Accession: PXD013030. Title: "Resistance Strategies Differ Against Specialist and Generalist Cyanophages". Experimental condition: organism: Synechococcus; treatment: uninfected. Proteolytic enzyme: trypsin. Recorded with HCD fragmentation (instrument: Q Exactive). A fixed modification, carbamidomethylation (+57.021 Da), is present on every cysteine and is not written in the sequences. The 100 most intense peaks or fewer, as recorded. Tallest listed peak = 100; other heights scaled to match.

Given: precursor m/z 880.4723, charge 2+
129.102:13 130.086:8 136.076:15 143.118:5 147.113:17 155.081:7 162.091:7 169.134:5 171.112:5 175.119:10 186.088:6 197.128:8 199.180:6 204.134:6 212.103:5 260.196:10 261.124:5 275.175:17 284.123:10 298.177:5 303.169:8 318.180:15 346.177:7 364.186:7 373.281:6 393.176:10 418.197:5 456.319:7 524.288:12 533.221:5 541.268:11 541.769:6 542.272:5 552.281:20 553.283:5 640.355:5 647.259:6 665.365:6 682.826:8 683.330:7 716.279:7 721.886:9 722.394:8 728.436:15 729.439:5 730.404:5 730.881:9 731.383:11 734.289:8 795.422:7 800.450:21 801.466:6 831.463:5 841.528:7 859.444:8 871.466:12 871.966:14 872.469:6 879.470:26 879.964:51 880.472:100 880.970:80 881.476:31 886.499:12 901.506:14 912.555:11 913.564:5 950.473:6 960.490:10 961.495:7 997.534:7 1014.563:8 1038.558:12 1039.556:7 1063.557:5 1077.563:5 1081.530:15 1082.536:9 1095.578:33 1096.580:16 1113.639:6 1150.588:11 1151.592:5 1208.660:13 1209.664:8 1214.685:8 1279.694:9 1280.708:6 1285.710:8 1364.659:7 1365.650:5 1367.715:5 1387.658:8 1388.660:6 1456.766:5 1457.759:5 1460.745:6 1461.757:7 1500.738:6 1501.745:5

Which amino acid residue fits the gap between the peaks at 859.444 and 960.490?
The separation is 101.046, consistent with threonine (T) at residue mass 101.048.

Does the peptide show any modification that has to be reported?
None.

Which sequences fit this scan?
GLFYAIGHTPNTDLLK
Confidence in the match: almost certain

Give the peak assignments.
129.102 (y1-H2O) | 130.086 (y1-NH3) | 136.076 (imm Y) | 143.118 (a2) | 147.113 (y1) | 171.112 (b2) | 212.103 (int(PN)) | 260.196 (y2) | 318.180 (b3) | 373.281 (y3) | 524.288 (a5) | 552.281 (b5) | 553.283 (b5 M+1) | 640.355 (y12++) | 665.365 (b6) | 721.886 (y13++) | 722.394 (y13++ M+1) | 795.422 (y14++) | 800.450 (y7) | 859.444 (b8) | 871.466 (parent-H2O++) | 871.966 (parent-NH3++) | 872.469 (parent-NH3++ M+1) | 880.472 (parent++) | 880.970 (parent++ M+1) | 881.476 (parent++ M+2) | 901.506 (y8) | 960.490 (b9) | 961.495 (b9 M+1) | 1038.558 (y9) | 1039.556 (y9 M+1) | 1077.563 (y10-H2O) | 1095.578 (y10) | 1096.580 (y10 M+1) | 1208.660 (y11) | 1209.664 (y11 M+1) | 1279.694 (y12) | 1280.708 (y12 M+1) | 1387.658 (b13) | 1388.660 (b13 M+1) | 1500.738 (b14) | 1501.745 (b14 M+1)